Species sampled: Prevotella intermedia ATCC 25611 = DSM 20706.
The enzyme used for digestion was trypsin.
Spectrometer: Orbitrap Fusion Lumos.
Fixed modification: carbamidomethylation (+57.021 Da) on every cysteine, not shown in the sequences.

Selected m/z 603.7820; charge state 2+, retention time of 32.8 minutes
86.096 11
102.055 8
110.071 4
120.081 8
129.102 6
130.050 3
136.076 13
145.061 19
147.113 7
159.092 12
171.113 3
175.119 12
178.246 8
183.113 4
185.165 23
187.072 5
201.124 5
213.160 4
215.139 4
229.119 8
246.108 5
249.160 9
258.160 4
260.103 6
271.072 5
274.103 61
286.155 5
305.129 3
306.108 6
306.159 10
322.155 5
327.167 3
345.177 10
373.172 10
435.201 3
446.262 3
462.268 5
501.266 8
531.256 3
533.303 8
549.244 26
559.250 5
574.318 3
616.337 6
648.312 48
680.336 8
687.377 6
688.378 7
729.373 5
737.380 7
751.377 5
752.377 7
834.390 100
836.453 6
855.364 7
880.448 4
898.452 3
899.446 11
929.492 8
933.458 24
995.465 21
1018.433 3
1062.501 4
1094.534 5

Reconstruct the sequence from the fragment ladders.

The precursor's neutral mass is 1205.549 Da, given m/z 603.7820 and charge 2+.

y ladder as read from the C-terminus, with water plus a proton (19.018) as the base:
y1 175.119: +156.101 = R
y2 306.159: +131.040 = M
y3 435.201: +129.042 = E
y4 549.244: +114.043 = N
y5 648.312: +99.068 = V
y6 834.390: +186.078 = W
y7 933.458: +99.068 = V
y8 1062.501: +129.043 = E
Mass difference, last y ion to MH+: 144.06 = tentatively G + S, order unknown

b ions in order from the N-terminus, measured from a proton (1.007):
b2 145.061: +144.054 = tentatively G + S, order unknown
b3 274.103: +129.042 = E
b4 373.172: +99.069 = V
b5 559.250: +186.078 = W

That gives <gap 144.054>EVWVNEMR; these steps do not settle the rest.

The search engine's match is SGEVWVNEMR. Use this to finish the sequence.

The gap of 144.054 is SG, calculated 144.053.
Whole peptide: calculated 1205.550 Da, measured 1205.549.

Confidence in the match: very high
Assignments: 102.055 -> imm(E), 145.061 -> b2, 159.092 -> imm(W), 175.119 -> y1, 187.072 -> int(GE), 201.124 -> int(EV-CO), 229.119 -> int(EV), 246.108 -> a3, 258.160 -> int(VW-CO), 274.103 -> b3, 286.155 -> int(VW), 306.159 -> y2, 345.177 -> a4, 373.172 -> b4, 435.201 -> y3, 531.256 -> a5, 549.244 -> y4, 559.250 -> b5, 648.312 -> y5, 834.390 -> y6, 933.458 -> y7, 1062.501 -> y8